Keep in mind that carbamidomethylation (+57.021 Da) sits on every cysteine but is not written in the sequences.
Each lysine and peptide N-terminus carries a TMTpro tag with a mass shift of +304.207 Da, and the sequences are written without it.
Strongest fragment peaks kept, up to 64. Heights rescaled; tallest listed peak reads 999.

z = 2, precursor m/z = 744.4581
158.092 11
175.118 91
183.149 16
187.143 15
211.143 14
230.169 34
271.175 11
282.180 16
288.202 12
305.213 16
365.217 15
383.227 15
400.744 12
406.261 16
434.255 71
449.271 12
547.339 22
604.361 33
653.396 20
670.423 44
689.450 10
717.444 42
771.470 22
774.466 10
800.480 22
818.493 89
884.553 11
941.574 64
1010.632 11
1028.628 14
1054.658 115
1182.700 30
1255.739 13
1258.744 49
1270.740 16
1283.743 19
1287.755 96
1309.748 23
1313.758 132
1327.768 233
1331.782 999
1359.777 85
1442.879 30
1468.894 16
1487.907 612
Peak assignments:
- 175.118: y_1
- 288.202: y_2
- 670.423: y_6
- 771.470: y_7
- 884.553: y_8
- 941.574: y_9
- 1054.658: y_10
- 434.255: b_1
- 547.339: b_2
- 604.361: b_3
- 717.444: b_4
- 818.493: b_5
- 1028.628: b_7
- 158.092: y_1-NH3
- 271.175: y_2-NH3
- 653.396: y_6-NH3
- 800.480: b_5-H2O
- 1182.700: b_9-H2O
- 406.261: a_1
- 689.450: a_4
- 1487.907: p
- 282.180: internal-PLA
- 383.227: internal-TPLA
- 305.213: tag ion
Possible sequences:
  ELGLTPLATIR (prob. 0.99)
Modifications: only the fixed ones
Precursor mass error: -1.8 ppm
Cleavages seen: 8 of 10
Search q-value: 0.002
Neutral mass: 1486.902 Da
Order not fixed by the main ion series: P6-L7, A8-T9

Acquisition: Protease used: trypsin. Instrument: Orbitrap Exploris 480. The software merged each recognised isotope cluster into one peak at charge 1.